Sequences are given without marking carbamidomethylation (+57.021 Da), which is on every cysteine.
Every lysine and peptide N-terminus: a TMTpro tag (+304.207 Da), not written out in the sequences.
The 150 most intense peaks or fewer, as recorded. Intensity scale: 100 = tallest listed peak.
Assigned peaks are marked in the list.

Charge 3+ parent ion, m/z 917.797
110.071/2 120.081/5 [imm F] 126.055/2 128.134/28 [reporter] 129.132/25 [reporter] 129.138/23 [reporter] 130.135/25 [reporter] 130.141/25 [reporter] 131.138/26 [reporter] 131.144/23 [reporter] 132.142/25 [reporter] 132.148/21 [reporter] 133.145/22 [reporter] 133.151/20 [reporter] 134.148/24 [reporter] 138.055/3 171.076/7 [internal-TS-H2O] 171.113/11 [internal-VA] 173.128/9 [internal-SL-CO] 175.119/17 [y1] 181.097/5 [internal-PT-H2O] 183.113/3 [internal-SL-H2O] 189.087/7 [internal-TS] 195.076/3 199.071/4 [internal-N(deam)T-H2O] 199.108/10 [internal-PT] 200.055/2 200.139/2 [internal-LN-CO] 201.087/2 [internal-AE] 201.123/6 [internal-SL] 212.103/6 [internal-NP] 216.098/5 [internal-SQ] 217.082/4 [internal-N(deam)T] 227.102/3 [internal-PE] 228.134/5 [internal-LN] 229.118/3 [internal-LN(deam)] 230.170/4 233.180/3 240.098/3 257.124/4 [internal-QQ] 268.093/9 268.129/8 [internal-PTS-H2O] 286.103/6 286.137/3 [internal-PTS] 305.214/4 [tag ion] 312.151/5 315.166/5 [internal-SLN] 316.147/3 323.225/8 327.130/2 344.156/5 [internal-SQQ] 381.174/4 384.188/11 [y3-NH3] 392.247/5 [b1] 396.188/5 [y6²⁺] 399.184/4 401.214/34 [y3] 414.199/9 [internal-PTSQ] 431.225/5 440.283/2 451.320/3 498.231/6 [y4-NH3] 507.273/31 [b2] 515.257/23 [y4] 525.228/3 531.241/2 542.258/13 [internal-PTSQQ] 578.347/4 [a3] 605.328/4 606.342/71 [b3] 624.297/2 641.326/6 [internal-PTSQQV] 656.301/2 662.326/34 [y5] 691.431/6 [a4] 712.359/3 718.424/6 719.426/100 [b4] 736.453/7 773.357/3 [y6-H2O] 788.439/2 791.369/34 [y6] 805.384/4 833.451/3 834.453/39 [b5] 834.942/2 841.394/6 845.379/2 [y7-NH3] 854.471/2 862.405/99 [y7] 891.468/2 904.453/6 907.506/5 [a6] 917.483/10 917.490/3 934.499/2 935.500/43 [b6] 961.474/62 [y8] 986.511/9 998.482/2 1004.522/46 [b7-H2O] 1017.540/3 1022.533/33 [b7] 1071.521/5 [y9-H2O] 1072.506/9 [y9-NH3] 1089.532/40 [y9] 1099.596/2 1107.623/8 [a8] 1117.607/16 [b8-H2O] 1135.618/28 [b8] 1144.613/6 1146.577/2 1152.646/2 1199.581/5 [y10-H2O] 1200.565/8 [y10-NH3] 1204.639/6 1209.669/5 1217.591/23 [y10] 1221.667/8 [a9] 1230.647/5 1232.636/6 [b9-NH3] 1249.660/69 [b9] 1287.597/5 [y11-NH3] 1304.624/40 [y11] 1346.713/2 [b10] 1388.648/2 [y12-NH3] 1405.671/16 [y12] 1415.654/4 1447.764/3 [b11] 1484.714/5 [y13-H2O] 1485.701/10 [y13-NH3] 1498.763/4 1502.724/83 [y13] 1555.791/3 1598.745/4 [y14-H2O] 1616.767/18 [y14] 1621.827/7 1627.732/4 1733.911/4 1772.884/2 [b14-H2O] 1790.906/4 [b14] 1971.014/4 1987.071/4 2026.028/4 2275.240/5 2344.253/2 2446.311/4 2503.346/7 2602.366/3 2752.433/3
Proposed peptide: SDVLN(deam)TSLNPTSQQVAEFNPER (secure, 99%)
Modified residues: deamidation on N5 | Calculated mass: 2750.3684 Da | Explained intensity: 86%

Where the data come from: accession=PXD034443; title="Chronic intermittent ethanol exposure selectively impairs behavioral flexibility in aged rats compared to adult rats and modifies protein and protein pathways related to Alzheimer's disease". Organism(s): Rattus norvegicus. The peptides come from proteins digested with trypsin. Spectra from Q Exactive HF.